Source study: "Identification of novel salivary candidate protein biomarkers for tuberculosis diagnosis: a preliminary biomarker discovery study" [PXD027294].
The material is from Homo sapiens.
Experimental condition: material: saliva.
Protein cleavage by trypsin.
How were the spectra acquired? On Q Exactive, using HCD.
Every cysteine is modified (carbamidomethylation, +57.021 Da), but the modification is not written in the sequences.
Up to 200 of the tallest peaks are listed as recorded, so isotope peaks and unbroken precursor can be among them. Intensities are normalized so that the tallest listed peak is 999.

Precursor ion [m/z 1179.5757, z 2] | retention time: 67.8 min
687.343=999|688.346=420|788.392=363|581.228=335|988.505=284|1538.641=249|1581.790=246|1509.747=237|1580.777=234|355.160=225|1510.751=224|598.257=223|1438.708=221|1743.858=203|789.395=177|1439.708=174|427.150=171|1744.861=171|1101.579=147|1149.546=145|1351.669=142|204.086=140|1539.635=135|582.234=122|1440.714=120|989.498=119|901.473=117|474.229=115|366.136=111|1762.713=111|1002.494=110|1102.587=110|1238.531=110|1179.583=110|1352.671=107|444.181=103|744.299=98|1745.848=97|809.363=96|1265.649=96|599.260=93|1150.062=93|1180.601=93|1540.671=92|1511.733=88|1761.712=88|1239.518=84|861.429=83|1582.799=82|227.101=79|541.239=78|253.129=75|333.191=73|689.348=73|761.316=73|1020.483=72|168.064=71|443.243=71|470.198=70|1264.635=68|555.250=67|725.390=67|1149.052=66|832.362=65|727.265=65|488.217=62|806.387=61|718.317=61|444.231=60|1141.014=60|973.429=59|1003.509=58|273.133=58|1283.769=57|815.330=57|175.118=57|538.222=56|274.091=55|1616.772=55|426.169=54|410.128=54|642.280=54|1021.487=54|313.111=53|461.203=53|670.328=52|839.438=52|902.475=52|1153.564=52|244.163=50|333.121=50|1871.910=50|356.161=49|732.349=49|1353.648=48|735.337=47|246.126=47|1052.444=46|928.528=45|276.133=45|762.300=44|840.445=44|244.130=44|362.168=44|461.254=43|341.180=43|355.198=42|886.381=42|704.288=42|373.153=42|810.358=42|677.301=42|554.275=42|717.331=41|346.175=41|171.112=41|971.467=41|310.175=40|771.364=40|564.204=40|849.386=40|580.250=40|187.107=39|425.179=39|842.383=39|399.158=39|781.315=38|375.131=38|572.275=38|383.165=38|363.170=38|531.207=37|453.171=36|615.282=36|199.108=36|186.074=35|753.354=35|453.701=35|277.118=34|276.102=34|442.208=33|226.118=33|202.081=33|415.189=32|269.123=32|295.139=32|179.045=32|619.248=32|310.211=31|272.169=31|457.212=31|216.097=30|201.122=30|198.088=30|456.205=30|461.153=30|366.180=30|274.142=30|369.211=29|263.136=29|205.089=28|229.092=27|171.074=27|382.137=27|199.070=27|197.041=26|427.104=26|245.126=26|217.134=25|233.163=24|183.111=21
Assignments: 333.19: y2 | 461.25: y3 | 687.34: y5 | 788.39: y6 | 901.47: y7 | 988.51: y8 | 1101.58: y9 | 1264.64: y10 | 1351.67: y11 | 1438.71: y12 | 1509.75: y13 | 1580.78: y14 | 1743.86: y15 | 216.10: b2 | 444.18: b4 | 615.28: b5 | 849.39: b7 | 444.23: y3-17 | 572.28: y4-18 | 670.33: y5-17 | 771.36: y6-17 | 971.47: y8-17 | 198.09: b2-18 | 199.07: b2-17 | 313.11: b3-17 | 426.17: b4-18 | 427.15: b4-17 | 598.26: b5-17 | 761.32: b6-17 | 832.36: b7-17 | 1239.52: b11-18 | 677.30: b12-17^2 | 171.11: int(TP-28) | 183.11: int(LS-18) | 199.11: int(TP) | 201.12: int(LS) | 202.08: int(SN) | 227.10: int(PE) | 229.09: int(NN) | 355.16: int(PEQ) | 456.21: int(TPEQ) | 541.24: int(PEQW) | 356.16: int(PEQ) iso1 | 599.26: b5-17 iso1 | 688.35: y5 iso1 | 689.35: y5 iso2 | 789.40: y6 iso1 | 902.48: y7 iso1 | 1102.59: y9 iso1 | 1265.65: y10 iso1 | 1352.67: y11 iso1 | 1439.71: y12 iso1 | 1440.71: y12 iso2 | 1510.75: y13 iso1 | 1581.79: y14 iso1 | 1582.80: y14 iso2 | 1744.86: y15 iso1
Candidates, best first:
  QSNNK[Carbamyl]YAASSYLSLTPEQWK, probability 90%
Chemical formula: C104H156N28O35
Theoretical neutral mass: 2357.1288 Da
Matched intensity: 51%
Cleavages seen: 15 of 19
Order not shown by the fragments: Q1-S2, P16-E17, W19-K20